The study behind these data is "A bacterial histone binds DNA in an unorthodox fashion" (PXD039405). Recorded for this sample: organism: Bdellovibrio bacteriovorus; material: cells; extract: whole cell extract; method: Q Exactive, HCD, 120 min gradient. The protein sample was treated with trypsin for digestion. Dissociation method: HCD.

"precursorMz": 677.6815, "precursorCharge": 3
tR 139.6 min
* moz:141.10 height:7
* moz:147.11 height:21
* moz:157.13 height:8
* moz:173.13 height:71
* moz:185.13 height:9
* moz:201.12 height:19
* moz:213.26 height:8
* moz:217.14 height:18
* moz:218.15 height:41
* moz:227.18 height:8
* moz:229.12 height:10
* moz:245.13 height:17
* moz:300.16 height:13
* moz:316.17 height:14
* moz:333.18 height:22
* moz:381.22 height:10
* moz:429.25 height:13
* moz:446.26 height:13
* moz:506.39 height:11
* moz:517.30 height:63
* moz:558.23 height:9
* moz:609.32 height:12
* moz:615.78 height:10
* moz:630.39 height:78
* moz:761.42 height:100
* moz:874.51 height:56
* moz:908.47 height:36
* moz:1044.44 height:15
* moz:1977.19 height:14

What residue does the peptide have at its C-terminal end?
Lysine [K].

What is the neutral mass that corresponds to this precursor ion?
Mass (neutral) 2030.023 Da, computed as (m/z − 1.00728) × 3.

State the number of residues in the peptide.
Length: 18 residues.

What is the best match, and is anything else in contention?
YTQMQTSFGIIMLALDAK, 0.99

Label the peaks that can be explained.
147.11 is y1+ | 157.13 is internal LA-CO | 185.13 is internal LA | 201.12 is y2-NH3+ | 217.14 is internal IM-CO | 218.15 is y2+ | 227.18 is internal II | 229.12 is internal LD | 245.13 is internal IM | 300.16 is internal ALD | 316.17 is internal MLA | 333.18 is y3+ | 381.22 is y7++ | 429.25 is internal IMLA | 446.26 is y4+ | 517.30 is y5+ | 630.39 is y6+ | 761.42 is y7+ | 874.51 is y8+ | 1044.44 is b9+

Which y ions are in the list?
y1, y2, y3, y4, y5, y6, y7 and y8.

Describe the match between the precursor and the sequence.
The deviation from the calculated m/z of 677.6812 is +0.5 ppm.

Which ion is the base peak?
m/z 761.42 is assigned as y7+, that is, the last 7 residues (MLALDAK), charge 1+.